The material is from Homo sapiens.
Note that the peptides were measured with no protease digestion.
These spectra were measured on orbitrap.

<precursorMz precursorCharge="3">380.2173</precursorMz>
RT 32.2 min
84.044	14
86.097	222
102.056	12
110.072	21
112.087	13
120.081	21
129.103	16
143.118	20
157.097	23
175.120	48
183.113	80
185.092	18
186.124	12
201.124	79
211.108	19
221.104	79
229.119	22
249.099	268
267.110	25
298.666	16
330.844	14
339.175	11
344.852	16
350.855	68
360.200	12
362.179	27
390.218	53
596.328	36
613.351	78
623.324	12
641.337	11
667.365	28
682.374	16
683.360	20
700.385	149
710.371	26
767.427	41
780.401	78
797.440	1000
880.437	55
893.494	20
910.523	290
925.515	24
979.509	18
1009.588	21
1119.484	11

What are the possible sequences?
EVLPSPRGQR
ID confidence: very high

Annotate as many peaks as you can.
84.04 → Imm-E-H2O
86.10 → Imm-L/I
102.06 → a1
112.09 → Imm-R-NH3
157.10 → internal-PS-CO
175.12 → y1
185.09 → internal-PS
201.12 → a2
211.11 → b2-H2O
229.12 → b2
298.67 → y5-NH3++
360.20 → y3
596.33 → y5-NH3
613.35 → y5
623.32 → internal-PSPRGQ
682.37 → y6-H2O
683.36 → y6-NH3
700.39 → y6
797.44 → y7
893.49 → y8-NH3
910.52 → y8
1009.59 → y9

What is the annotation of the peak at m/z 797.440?
mz=797.440; ion=y7; description=the last 7 residues (PSPRGQR), charge 1+

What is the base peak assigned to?
m/z 797.440 = y7; the last 7 residues (PSPRGQR), charge 1+.